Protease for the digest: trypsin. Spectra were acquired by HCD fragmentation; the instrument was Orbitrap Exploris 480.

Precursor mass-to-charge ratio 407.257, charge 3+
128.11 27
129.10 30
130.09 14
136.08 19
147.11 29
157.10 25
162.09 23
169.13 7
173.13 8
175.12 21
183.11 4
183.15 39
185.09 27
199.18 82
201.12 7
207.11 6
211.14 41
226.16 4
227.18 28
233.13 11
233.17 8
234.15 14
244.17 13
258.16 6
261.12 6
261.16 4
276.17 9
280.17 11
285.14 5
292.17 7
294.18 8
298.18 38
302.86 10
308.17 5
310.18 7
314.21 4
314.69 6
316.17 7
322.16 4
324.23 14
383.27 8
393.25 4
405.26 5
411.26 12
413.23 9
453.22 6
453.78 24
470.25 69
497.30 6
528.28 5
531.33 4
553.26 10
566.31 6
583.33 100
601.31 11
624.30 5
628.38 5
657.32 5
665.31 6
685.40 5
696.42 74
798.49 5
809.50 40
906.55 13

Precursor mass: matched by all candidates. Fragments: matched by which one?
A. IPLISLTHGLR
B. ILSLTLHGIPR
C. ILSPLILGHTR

Selected: C, ILSPLILGHTR. Matched ions (b and y): 6 for A, 6 for B and 16 for C.

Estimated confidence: 99%
Identified fragments: 157.10 (internal SP-CO), 173.13 (internal LS-CO), 175.12 (y1), 183.11 (internal LS-H2O), 183.15 (internal PL-CO), 185.09 (internal SP), 199.18 (a2), 201.12 (internal LS), 207.11 (y3^2+), 211.14 (internal PL), 227.18 (b2), 258.16 (y2-H2O), 276.17 (y2), 280.17 (internal LSP-H2O), 292.17 (y5^2+), 298.18 (internal LSP), 302.86 (y8^3+), 314.21 (b3), 324.23 (internal PLI), 383.27 (a4), 393.25 (b4-H2O), 405.26 (y7^2+), 411.26 (b4), 413.23 (y3), 453.22 (y4-NH3), 453.78 (y8^2+), 470.25 (y4), 497.30 (y9^2+), 566.31 (y5-NH3), 583.33 (y5), 696.42 (y6), 809.50 (y7), 906.55 (y8)